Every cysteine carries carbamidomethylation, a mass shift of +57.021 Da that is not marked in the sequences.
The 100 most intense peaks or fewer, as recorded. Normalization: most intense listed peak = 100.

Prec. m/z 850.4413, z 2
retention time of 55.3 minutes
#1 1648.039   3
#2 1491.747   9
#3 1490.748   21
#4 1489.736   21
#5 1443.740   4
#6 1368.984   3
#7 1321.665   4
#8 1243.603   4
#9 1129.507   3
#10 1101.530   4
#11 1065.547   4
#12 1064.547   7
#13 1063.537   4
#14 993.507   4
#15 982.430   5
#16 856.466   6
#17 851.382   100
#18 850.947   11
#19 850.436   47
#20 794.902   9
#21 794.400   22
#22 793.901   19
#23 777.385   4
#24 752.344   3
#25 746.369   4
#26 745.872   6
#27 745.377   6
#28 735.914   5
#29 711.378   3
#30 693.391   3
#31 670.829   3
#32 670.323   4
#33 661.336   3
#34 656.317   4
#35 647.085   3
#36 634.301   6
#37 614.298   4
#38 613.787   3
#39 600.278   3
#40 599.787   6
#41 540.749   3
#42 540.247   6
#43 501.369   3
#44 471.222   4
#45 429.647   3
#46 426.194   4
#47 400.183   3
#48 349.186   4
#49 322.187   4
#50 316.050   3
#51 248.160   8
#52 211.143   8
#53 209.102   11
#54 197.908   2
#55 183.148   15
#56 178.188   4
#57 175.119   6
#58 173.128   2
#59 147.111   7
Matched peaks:
y1	147.111
a2	183.148
b2	211.143
y2	248.160
int(AT(+27.99)QA)	400.183
int(PAT(+27.99)Q)	426.194
y12^2	661.336
b13^2	670.323
b13^2 iso1	670.829
y7	693.391
y14^2	745.377
b15^2	777.385
y15^2	793.901
y15^2 iso1	794.400
y15^2 iso2	794.902
precursor^2	850.436
y8	856.466
y9	993.507
y10	1064.547
y10 iso1	1065.547
y12	1321.665
y14	1489.736
y14 iso1	1490.748
y14 iso2	1491.747
Candidate: LPPAT(+27.99)QAHYGGAFLTK
Certainty: very likely, 85%
Modified residues: formylation on T5; Monoisotopic mass: 1698.8730 Da; Matched intensity: 49%; Cleavages seen: 10 of 15; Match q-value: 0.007; Order not shown by the fragments: P3-A4, T5-Q6, G10-F13

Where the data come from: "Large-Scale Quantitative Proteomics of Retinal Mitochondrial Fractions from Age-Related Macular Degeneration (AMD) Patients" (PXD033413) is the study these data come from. Sampled organism(s): Homo sapiens. Sample details: material: retinal pigment epithelium, organelle-enriched fraction; clinical group: early AMD (Minnesota Grading System stage 2). Cleavage enzyme: trypsin. Spectrometer: Orbitrap Fusion Lumos.